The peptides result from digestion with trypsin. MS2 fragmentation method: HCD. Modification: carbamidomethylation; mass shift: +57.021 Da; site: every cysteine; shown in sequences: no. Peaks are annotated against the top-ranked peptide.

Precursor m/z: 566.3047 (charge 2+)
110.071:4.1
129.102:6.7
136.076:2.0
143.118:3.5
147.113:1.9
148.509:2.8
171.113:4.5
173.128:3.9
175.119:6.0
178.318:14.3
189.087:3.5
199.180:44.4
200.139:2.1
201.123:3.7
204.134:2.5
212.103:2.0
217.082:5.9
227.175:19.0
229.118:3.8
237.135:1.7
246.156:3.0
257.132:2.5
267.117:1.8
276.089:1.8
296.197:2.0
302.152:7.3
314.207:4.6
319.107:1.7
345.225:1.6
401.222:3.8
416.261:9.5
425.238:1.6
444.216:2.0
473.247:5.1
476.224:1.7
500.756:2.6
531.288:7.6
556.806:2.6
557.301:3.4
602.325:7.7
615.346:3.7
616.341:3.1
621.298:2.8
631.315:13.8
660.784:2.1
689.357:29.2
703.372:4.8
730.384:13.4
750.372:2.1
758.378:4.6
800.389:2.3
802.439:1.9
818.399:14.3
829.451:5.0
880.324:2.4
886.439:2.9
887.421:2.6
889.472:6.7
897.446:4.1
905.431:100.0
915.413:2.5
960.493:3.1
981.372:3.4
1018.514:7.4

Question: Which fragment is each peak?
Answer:
175.119 → y1+
246.156 → y2+
345.225 → y3+
416.261 → y4+
531.288 → y5+
602.325 → y6+
689.357 → y7+
818.399 → y8+
905.431 → y9+
1018.514 → y10+
227.175 → b2+
314.207 → b3+
800.389 → y8-H2O+
887.421 → y9-H2O+
444.216 → y9-H2O++
500.756 → y10-H2O++
296.197 → b3-H2O+
425.238 → b4-H2O+
199.180 → a2+
557.301 → precursor-H2O++
143.118 → int. AV-CO
171.113 → int. AV
173.128 → int. LS-CO
189.087 → int. SE-CO
201.123 → int. LS
217.082 → int. SE

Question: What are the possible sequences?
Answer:
#1 LLSESADAVAR, very strong

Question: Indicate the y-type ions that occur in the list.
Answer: y1, y2, y3, y4, y5, y6, y7, y8, y9 and y10.

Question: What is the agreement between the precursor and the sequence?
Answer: Expected m/z 566.3039; deviation +1.5 ppm.

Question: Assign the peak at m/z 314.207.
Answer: The m/z 314.207 peak is b3+, meaning the first 3 residues (LLS), charge 1+.